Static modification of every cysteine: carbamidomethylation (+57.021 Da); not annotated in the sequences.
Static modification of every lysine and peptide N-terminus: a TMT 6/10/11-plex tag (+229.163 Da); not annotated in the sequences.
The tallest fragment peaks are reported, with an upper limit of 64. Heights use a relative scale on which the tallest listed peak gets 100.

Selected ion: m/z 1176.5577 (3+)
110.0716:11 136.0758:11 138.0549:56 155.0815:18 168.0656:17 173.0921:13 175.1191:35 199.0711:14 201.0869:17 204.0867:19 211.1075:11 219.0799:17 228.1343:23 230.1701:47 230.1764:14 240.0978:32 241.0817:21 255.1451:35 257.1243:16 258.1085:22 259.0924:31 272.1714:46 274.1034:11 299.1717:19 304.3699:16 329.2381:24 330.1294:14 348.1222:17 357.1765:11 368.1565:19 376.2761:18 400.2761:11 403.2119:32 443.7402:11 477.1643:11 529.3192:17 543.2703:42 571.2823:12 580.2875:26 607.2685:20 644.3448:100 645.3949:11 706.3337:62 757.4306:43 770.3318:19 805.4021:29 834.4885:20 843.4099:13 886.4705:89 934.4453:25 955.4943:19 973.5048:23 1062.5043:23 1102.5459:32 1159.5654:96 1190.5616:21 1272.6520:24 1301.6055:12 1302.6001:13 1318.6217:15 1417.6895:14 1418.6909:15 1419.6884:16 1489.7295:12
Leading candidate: VAEDLESEGLM(+15.99)AEEVQAVQQQEVYGM(+15.99)MPR
Reliability: 90%
Other candidates: VAEDLESEGLM(+15.99)AEEVQAVQQQEVYGMM(+15.99)PR (prob. 10%)
The doubt is over which residue is modified.
Modifications: oxidation on M11 and oxidation on M26
Calculated mass: 3526.6469 Da
Bond coverage: 16 of 28
Protein match: Spectrin alpha chain, non-erythrocytic 1 (SPTAN1, Q13813)
Species: Homo sapiens
Stretches of unproven order: A12-V23, G25-M26
Fragment matches for the leading candidate: 136.0758: immonium Y | 173.0921: internal AE-CO | 175.1191: y1+ | 201.0869: internal AE | 219.0799: internal M(+15.99)A | 228.1343: internal VQ | 230.1701: whole tag | 240.0978: internal QE-H2O | 241.0817: internal EE-H2O | 255.1451: y2-NH3+ | 257.1243: internal QQ | 258.1085: internal QE | 259.0924: internal EE | 272.1714: y2+ | 274.1034: internal SEG | 299.1717: internal VQA | 329.2381: b1+ | 330.1294: internal AEE | 348.1222: internal M(+15.99)AE | 357.1765: internal EVQ | 400.2761: b2+ | 403.2119: y3+ | 477.1643: internal M(+15.99)AEE | 529.3192: b3+ | 543.2703: y5-CH4SO+ | 607.2685: y5+ | 644.3448: b4+ | 706.3337: y6-CH4SO+ | 757.4306: b5+ | 770.3318: y6+ | 805.4021: y7-CH4SO+ | 886.4705: b6+ | 934.4453: y8-CH4SO+ | 955.4943: b7-H2O+ | 973.5048: b7+ | 1062.5043: y9-CH4SO+ | 1102.5459: b8+ | 1159.5654: b9+ | 1190.5616: y10-CH4SO+ | 1272.6520: b10+ | 1318.6217: y11-CH4SO+ | 1417.6895: y12-CH4SO+ | 1418.6909: y12-CH4SO+ 13C | 1419.6884: b11+

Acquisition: Sample origin: Homo sapiens. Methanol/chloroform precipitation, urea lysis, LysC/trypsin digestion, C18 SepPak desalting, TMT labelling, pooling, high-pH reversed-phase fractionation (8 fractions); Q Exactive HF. The sample: run type: fraction series; material: cells; fraction: 2. Digested with trypsin. Fragmentation by HCD; spectra measured on Q Exactive HF.